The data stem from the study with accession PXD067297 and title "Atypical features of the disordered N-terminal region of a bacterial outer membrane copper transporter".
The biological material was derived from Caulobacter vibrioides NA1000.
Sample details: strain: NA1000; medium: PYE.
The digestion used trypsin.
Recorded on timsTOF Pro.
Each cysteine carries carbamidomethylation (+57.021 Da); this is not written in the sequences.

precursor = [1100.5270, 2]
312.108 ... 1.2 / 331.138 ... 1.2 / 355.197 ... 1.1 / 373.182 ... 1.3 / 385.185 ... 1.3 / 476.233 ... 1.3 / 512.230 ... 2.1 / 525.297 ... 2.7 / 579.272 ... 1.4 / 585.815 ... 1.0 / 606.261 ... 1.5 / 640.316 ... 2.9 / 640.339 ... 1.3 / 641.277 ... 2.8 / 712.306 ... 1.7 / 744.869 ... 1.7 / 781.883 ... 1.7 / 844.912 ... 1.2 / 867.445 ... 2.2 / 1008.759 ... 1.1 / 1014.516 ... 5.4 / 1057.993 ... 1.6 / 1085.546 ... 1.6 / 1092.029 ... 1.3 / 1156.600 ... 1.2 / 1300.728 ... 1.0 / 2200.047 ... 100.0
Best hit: [-17.0265]-QSALEEAGFQAAFVQDNHVR (confidence 90%)
Intensity explained: 88%
Backbone bonds with an ion: 9 of 19
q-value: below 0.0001
Source protein: dTDP-4-dehydrorhamnose 3,5-epimerase (CCNA_03748, A0A0H3CD10)
Position in protein: 32-51
Residues the ladder does not order: Q1-E5, G8-Q10, V14-Q15, N17-R20
Peaks accounted for:
| m/z | ion |
|---|---|
| 512.230 | b5 |
| 525.297 | y4 |
| 640.316 | y5 |
| 641.277 | b6 |
| 712.306 | b7 |
| 744.869 | y13²⁺ |
| 844.912 | y15²⁺ |
| 867.445 | y7 |
| 1014.516 | y8 |
| 1085.546 | y9 |
| 1092.029 | precursor-NH3²⁺ |
| 1156.600 | y10 |
| 2200.047 | precursor |